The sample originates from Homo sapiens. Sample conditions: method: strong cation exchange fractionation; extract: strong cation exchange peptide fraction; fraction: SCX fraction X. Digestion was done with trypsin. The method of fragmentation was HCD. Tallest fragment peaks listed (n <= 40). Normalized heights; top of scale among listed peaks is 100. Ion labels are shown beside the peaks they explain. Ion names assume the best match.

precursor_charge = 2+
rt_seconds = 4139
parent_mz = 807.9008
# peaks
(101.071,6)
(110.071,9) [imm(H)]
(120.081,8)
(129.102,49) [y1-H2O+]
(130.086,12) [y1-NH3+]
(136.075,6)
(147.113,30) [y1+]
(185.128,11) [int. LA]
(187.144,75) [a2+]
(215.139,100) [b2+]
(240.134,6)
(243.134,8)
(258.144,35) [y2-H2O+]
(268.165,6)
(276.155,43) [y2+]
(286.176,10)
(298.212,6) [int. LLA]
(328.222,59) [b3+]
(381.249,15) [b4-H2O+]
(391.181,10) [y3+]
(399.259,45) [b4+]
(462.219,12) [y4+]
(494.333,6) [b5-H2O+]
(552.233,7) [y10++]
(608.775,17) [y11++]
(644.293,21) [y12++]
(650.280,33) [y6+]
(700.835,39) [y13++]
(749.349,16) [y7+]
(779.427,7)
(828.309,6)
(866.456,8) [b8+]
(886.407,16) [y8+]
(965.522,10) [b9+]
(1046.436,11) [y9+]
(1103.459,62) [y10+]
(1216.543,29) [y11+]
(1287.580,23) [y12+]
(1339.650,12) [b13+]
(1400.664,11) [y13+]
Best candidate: TLLALGC[Carbamidomethyl]HVGMADEK [99%]
Modified residues: carbamidomethylation on C7; Molecular formula: C68H115N19O22S2; Monoisotopic mass: 1613.7905 Da; Mass error: -2.2 ppm; Share of listed intensity explained: 93%; Cleavages seen: 12 of 14; Protein's organism: Homo sapiens; Measured neutral mass: 1613.787 Da; Order not fixed by the main ion series: T1-L2, G10-M11